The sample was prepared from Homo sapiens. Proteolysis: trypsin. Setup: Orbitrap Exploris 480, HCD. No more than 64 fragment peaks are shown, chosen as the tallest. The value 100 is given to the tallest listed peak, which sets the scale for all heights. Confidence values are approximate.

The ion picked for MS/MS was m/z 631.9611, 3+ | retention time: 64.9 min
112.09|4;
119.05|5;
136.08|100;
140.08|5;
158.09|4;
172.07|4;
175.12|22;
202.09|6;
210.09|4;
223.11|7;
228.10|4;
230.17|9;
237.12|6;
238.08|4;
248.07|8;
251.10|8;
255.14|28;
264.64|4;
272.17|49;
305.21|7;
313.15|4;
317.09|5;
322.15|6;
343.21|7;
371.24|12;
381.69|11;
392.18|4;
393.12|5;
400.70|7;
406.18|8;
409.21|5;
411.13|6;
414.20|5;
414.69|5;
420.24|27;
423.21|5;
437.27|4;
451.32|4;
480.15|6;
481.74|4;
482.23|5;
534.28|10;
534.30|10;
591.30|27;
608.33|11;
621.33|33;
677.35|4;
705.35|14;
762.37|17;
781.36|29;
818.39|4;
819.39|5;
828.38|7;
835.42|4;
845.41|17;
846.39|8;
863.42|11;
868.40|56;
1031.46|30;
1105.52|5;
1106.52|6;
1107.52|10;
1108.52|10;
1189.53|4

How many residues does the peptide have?
It has 14 residues.

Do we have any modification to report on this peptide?
Yes; a TMTpro tag on the N-terminus and carbamidomethylation on C9.

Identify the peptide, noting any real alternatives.
[+304.2071]-DNGNGTYSC[+57.0215]SYVPR
Confidence in the match: 0.99
Competing matches: none found

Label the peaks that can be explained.
imm(R-17) = 112.09, imm(Y) = 136.08, y(1)-17 = 158.09, NG internal = 172.07, y(1) = 175.12, YS-28 internal = 223.11, SC[+57.0215] internal = 248.07, YS internal = 251.10, y(2)-17 = 255.14, y(2) = 272.17, cleaved tag = 305.21, y(3) = 371.24, YSC[+57.0215]-18 internal = 393.12, YSC[+57.0215] internal = 411.13, b(1) = 420.24, b(2) = 534.28, y(4) = 534.30, b(3) = 591.30, y(5) = 621.33, a(4) = 677.35, b(4) = 705.35, b(5) = 762.37, y(6) = 781.36, a(6) = 835.42, b(6)-18 = 845.41, b(6)-17 = 846.39, b(6) = 863.42, y(7) = 868.40, y(8) = 1031.46, y(10) = 1189.53

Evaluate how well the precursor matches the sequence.
The theoretical m/z is 631.9622, which gives an error of -1.7 ppm.

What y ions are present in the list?
y1, y2, y3, y4, y5, y6, y7, y8 and y10.

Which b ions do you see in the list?
b1, b2, b3, b4, b5 and b6.